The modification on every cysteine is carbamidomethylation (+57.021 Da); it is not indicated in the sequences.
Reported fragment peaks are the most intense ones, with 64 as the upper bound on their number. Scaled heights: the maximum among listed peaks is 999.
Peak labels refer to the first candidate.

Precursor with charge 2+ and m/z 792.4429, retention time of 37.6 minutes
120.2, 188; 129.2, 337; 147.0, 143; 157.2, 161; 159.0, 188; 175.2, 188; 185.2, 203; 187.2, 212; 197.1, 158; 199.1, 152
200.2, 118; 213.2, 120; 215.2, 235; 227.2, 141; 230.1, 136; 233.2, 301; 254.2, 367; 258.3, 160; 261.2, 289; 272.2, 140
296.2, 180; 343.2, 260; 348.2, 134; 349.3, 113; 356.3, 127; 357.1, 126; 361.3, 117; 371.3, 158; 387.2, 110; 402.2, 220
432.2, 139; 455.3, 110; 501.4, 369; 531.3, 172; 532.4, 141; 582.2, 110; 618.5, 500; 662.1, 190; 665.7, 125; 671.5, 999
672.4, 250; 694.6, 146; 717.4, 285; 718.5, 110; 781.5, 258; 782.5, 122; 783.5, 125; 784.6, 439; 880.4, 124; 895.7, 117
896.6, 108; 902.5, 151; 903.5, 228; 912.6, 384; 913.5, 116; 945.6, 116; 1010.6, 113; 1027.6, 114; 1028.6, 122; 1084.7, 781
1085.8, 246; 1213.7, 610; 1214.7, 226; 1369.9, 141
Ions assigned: y1+ +R = 175.2 | y3+ +NL = 402.2 | y4+ +V = 501.4 | y6+ +GI = 671.5 | y7+ +I = 784.6 | y8+ +Q = 912.6 | y9+ +D = 1027.6 | y10+ +G = 1084.7 | y11+ +E = 1213.7 | y13+ +GV = 1369.9 | b2+ +LT = 215.2 | b3+ +G = 272.2 | b4+ +V = 371.3 | y1-H2O+ = 157.2 | b3-H2O+ = 254.2 | a2+ = 187.2 | a4+ = 343.2 | y10+ isotope = 1085.8 | y11+ isotope = 1214.7
Candidate sequences:
1. LTGVEGDQIGIVNLR [99%]
Formula: C68H118N20O23
Theoretical neutral mass: 1582.8679 Da
Intensity explained: 45%
From protein: Translation initiation factor IF-3 (infC, P57226)
Precursor neutral mass: 1582.871 Da

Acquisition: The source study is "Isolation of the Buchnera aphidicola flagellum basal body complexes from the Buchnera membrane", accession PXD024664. Source species: Buchnera aphidicola str. APS (Acyrthosiphon pisum). Buchnera cells isolated from pea aphids, lysed (lysozyme, EDTA, Triton, DNase), pH 10, 5000g spins, 30,000g pellet in TET buffer; SDS-PAGE bands excised; C18 nanoLC-MS/MS on Orbitrap Fusion, HCD; SEQUEST/Proteome Discoverer. Conditions of this sample: strain: APS (symbiont of Acyrthosiphon pisum); material: Buchnera cells isolated from pea aphids; host: Acyrthosiphon pisum line LSR1, 4th instar. The sample was digested using trypsin. Recorded on Orbitrap Fusion. Fragment tolerance: 0.5 m/z.